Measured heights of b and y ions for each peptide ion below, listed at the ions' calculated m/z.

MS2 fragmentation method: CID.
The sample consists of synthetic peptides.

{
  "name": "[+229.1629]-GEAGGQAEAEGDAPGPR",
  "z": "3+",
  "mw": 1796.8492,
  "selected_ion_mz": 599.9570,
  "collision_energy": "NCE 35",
  "mzs": [272.172, 329.193, 399.691, 416.234, 426.246, 435.209, 487.271, 497.283, 499.731, 535.249, 544.293, 612.310, 669.331, 729.373, 798.374, 800.410, 869.411, 929.453, 998.454, 1000.490],
  "intensities": [5, 4, 3, 4, 100, 7, 6, 25, 7, 6, 7, 18, 75, 35, 35, 22, 21, 33, 4, 9],
  "ion": ["y2", "y3", "y8^2", "b2", "y4", "y9^2", "b3", "y5", "y10^2", "y11^2", "b4", "y6", "y7", "b6", "y8", "b7", "y9", "b8", "y10", "b9"]
}

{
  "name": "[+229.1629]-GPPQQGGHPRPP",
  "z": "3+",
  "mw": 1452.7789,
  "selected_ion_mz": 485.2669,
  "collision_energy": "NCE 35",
  "mzs": [213.123, 287.192, 302.172, 330.682, 359.193, 369.224, 384.244, 423.222, 466.277, 494.762, 535.778, 543.288, 584.305, 603.336, 609.356, 621.339, 660.358, 669.865, 717.379, 737.414, 794.436, 845.438, 851.457],
  "intensities": [11, 12, 6, 2, 8, 8, 14, 3, 100, 17, 3, 3, 4, 11, 27, 38, 9, 7, 26, 11, 5, 7, 20],
  "ion": ["y2", "b1", "y5^2", "y6^2", "y7^2", "y3", "b2", "y8^2", "y4", "b8^2", "y10^2", "b9^2", "y11^2", "y5", "b4", "b10^2", "y6", "b11^2", "y7", "b5", "b6", "y8", "b7"]
}

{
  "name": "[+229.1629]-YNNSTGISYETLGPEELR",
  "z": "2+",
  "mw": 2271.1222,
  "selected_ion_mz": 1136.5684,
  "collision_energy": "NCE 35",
  "mzs": [393.234, 417.246, 507.276, 621.319, 643.341, 700.362, 703.862, 708.351, 732.372, 809.399, 813.446, 866.421, 883.434, 914.494, 979.505, 1043.537, 1066.537, 1206.600, 1229.600, 1293.632, 1358.643, 1406.716, 1459.690, 1463.738, 1564.785, 1572.774, 1629.796, 1651.817, 1726.849, 1765.860, 1855.891, 1879.903, 1984.934],
  "intensities": [12, 10, 19, 29, 14, 70, 2, 24, 5, 28, 29, 54, 1, 99, 76, 26, 27, 33, 17, 100, 63, 13, 36, 50, 27, 33, 23, 22, 2, 11, 9, 27, 17],
  "ion": ["b1", "y3", "b2", "b3", "y5", "y6", "y12^2", "b4", "y13^2", "b5", "y7", "b6", "y16^2", "y8", "b7", "y9", "b8", "y10", "b9", "y11", "b10", "y12", "b11", "y13", "y14", "b12", "b13", "y15", "b14", "y16", "b15", "y17", "b16"]
}

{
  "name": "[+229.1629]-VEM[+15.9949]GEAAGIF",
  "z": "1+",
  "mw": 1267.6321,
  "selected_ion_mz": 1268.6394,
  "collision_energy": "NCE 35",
  "mzs": [458.281, 605.317, 662.338, 791.381, 862.418, 933.455, 940.408, 990.476, 1103.560],
  "intensities": [7, 4, 2, 18, 22, 34, 2, 34, 100],
  "ion": ["b2", "b3", "b4", "b5", "b6", "b7", "y9", "b8", "b9"]
}

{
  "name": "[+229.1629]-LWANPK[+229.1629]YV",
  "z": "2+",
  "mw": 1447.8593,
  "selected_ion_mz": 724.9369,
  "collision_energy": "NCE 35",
  "mzs": [343.254, 368.234, 529.334, 553.813, 584.866, 600.371, 638.407, 666.397, 714.414, 735.460, 811.466, 849.503, 920.540, 1106.620],
  "intensities": [69, 2, 57, 5, 73, 34, 6, 100, 48, 73, 3, 43, 50, 78],
  "ion": ["b1", "y4^2", "b2", "y7^2", "b6^2", "b3", "y3", "b7^2", "b4", "y4", "b5", "y5", "y6", "y7"]
}

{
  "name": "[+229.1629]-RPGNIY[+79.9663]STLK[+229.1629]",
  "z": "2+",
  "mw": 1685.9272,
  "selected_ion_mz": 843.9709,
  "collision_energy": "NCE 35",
  "mzs": [376.276, 386.271, 483.324, 489.360, 540.346, 574.302, 590.407, 651.339, 654.388, 656.337, 677.440, 767.473, 920.469, 1010.502, 1033.553, 1097.534, 1147.596, 1198.582, 1204.618, 1301.670, 1311.666],
  "intensities": [25, 58, 1, 12, 4, 1, 8, 2, 12, 2, 8, 10, 6, 3, 10, 2, 9, 3, 14, 100, 17],
  "ion": ["y1", "b1", "b2", "y2", "b3", "y7^2", "y3", "y9^2", "b4", "b9^2", "y4", "b5", "y5", "b6", "y6", "b7", "y7", "b8", "y8", "y9", "b9"]
}

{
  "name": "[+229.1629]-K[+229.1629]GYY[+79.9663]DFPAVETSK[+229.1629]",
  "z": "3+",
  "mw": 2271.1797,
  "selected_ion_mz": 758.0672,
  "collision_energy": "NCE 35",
  "mzs": [294.218, 322.728, 376.276, 396.737, 404.260, 463.308, 480.782, 525.775, 554.316, 564.355, 583.288, 587.428, 611.829, 644.450, 656.823, 693.398, 705.349, 733.344, 740.868, 790.402, 792.466, 814.876, 854.923, 863.504, 905.447, 948.963, 960.556, 1050.543, 1107.625, 1165.569, 1312.638],
  "intensities": [1, 2, 19, 2, 2, 15, 6, 4, 2, 30, 100, 3, 1, 4, 80, 48, 22, 2, 56, 40, 22, 3, 37, 10, 3, 3, 38, 6, 28, 6, 12],
  "ion": ["b1^2", "b2^2", "y1", "y5^2", "b3^2", "y2", "y7^2", "b4^2", "y8^2", "y3", "b5^2", "b1", "y9^2", "b2", "b6^2", "y4", "b7^2", "y10^2", "b8^2", "b9^2", "y5", "y11^2", "b10^2", "y6", "b11^2", "b12^2", "y7", "b4", "y8", "b5", "b6"]
}

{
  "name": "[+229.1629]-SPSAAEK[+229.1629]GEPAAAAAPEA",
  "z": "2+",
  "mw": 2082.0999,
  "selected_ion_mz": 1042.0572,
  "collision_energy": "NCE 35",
  "mzs": [658.367, 706.893, 742.411, 772.404, 777.930, 813.449, 835.433, 848.967, 884.486, 933.012, 997.533, 1129.662, 1186.683, 1311.711, 1315.726, 1483.816, 1554.853, 1696.927, 1766.912, 1767.964],
  "intensities": [9, 1, 6, 2, 14, 19, 2, 44, 100, 3, 5, 2, 1, 1, 8, 1, 2, 2, 1, 5],
  "ion": ["b9^2", "b10^2", "b11^2", "b6", "b12^2", "b13^2", "y16^2", "b14^2", "b15^2", "b16^2", "b17^2", "b7", "b8", "y12", "b9", "b11", "b12", "b14", "y17", "b15"]
}

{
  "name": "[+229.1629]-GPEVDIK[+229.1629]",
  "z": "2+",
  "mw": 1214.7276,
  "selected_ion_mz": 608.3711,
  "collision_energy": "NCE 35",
  "mzs": [287.192, 376.276, 489.360, 513.287, 612.355, 703.455, 727.382, 832.498, 840.466, 929.551],
  "intensities": [9, 17, 100, 23, 4, 14, 90, 2, 6, 13],
  "ion": ["b1", "y1", "y2", "b3", "b4", "y4", "b5", "y5", "b6", "y6"]
}

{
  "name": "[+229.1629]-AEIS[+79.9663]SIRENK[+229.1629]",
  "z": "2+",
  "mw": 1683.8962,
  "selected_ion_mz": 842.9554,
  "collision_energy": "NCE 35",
  "mzs": [301.207, 376.276, 430.250, 444.777, 488.293, 490.319, 533.778, 543.334, 571.792, 619.361, 628.334, 655.321, 710.332, 775.462, 797.364, 888.546, 910.448, 975.578, 1066.550, 1142.577, 1195.592, 1255.661, 1309.635],
  "intensities": [6, 22, 68, 2, 4, 53, 6, 56, 4, 49, 6, 13, 2, 45, 36, 44, 2, 100, 20, 21, 33, 16, 24],
  "ion": ["b1", "y1", "b2", "y5^2", "y6^2", "y2", "b7^2", "b3", "y7^2", "y3", "y8^2", "b9^2", "b4", "y4", "b5", "y5", "b6", "y6", "b7", "y7", "b8", "y8", "b9"]
}

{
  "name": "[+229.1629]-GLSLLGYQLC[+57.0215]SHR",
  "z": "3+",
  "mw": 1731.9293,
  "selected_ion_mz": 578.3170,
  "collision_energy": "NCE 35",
  "mzs": [175.119, 280.124, 312.178, 336.666, 399.210, 400.276, 482.227, 487.308, 510.738, 559.241, 567.280, 600.392, 623.822, 667.338, 672.325, 713.476, 723.880, 770.497, 779.916, 800.383, 933.561, 963.447, 1020.468, 1061.619, 1174.703, 1421.766],
  "intensities": [6, 4, 10, 8, 26, 16, 22, 18, 2, 96, 30, 65, 4, 5, 80, 57, 1, 100, 13, 43, 19, 7, 16, 13, 3, 1],
  "ion": ["y1", "y4^2", "y2", "y5^2", "y3", "b2", "y7^2", "b3", "y8^2", "y4", "y9^2", "b4", "y10^2", "y11^2", "y5", "b5", "y12^2", "b6", "b12^2", "y6", "b7", "y7", "y8", "b8", "b9", "b11"]
}

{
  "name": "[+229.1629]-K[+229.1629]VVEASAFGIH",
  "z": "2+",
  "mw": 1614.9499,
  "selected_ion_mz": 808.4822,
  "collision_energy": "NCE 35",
  "mzs": [326.182, 473.251, 493.326, 536.842, 544.288, 572.361, 587.428, 631.320, 645.895, 674.405, 686.497, 702.357, 730.948, 785.565, 831.400, 914.608, 930.468, 985.645, 1029.536, 1072.677, 1143.714, 1290.782, 1347.804, 1460.888],
  "intensities": [3, 5, 1, 6, 2, 8, 7, 3, 16, 100, 9, 3, 38, 8, 1, 7, 1, 3, 3, 5, 6, 6, 8, 29],
  "ion": ["y3", "y4", "b5^2", "b6^2", "y5", "b7^2", "b1", "y6", "b8^2", "b9^2", "b2", "y7", "b10^2", "b3", "y8", "b4", "y9", "b5", "y10", "b6", "b7", "b8", "b9", "b10"]
}

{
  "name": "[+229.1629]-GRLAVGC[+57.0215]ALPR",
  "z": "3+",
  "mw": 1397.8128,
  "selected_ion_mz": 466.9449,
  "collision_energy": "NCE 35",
  "mzs": [175.119, 222.150, 272.172, 278.692, 287.192, 308.665, 314.211, 337.176, 363.745, 385.256, 386.710, 392.256, 443.293, 456.293, 472.271, 507.789, 556.377, 564.331, 612.858, 616.324, 627.414, 673.345, 726.482, 772.413, 783.504, 843.451, 956.535, 1014.572, 1127.656],
  "intensities": [17, 21, 22, 5, 3, 6, 8, 2, 7, 18, 5, 10, 3, 41, 19, 100, 7, 100, 17, 24, 3, 84, 2, 15, 2, 8, 7, 8, 2],
  "ion": ["y1", "b2^2", "y2", "b3^2", "b1", "y5^2", "b4^2", "y6^2", "b5^2", "y3", "y7^2", "b6^2", "b2", "y4", "b7^2", "b8^2", "b3", "b9^2", "b10^2", "y5", "b4", "y6", "b5", "y7", "b6", "y8", "y9", "b8", "b9"]
}